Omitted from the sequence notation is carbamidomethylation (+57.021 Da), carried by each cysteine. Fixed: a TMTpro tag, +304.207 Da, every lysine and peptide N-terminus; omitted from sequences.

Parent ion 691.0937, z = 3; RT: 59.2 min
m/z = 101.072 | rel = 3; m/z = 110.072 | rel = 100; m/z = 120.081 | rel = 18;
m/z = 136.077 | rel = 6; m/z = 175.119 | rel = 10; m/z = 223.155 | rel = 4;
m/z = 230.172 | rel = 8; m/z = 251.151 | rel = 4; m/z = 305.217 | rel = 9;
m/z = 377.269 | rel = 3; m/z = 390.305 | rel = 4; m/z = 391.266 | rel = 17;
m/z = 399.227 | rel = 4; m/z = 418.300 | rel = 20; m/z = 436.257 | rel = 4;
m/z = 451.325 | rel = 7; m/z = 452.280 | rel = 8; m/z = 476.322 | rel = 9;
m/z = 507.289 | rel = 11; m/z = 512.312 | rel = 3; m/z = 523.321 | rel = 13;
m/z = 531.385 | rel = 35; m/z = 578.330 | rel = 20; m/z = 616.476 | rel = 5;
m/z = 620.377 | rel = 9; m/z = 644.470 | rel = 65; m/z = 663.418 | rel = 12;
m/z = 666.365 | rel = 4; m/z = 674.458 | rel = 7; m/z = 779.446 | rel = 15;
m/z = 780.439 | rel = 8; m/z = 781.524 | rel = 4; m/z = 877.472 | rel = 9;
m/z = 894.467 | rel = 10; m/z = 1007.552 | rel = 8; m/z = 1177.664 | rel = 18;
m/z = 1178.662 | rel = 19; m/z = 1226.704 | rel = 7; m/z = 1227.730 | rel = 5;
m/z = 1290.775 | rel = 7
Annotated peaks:
175.119  y1 +R
666.365  y5
779.446  y6 +I
894.467  y7 +D
1007.552  y8 +I
1177.664  y10 +GI
418.300  b1 +L
531.385  b2 +L
644.470  b3 +L
781.524  b4 +H
391.266  b4²⁺
476.322  b6²⁺ +IG
390.305  a1
616.476  a3
223.155  internal LH-CO
251.151  internal LH
399.227  internal GIID
101.072  imm Q
110.072  imm H
136.077  imm Y
305.217  whole tag
1178.662  y10 iso1
Top candidate: LLLHIGIIDILQSYR
Estimated confidence: 99%
Mods: only the fixed ones
Chemical formula: C91[13C]7H164N22[15N]2O24
Calculated mass: 2070.2526 Da
Precursor mass error: +3.2 ppm
Matched intensity: 70%
Bond coverage: 11 of 14
Protein: Phosphatidylinositol 4-phosphate 5-kinase type-1 gamma (Pip5k1c, O70161)
Position in protein: 390-404
Species: Mus musculus
Neutral mass: 2070.259 Da

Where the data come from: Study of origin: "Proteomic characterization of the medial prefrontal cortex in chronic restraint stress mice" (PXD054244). Organism(s): Mus musculus. The sample: material: medial prefrontal cortex. Digestion enzyme: trypsin. MS instrument: Orbitrap Fusion Lumos.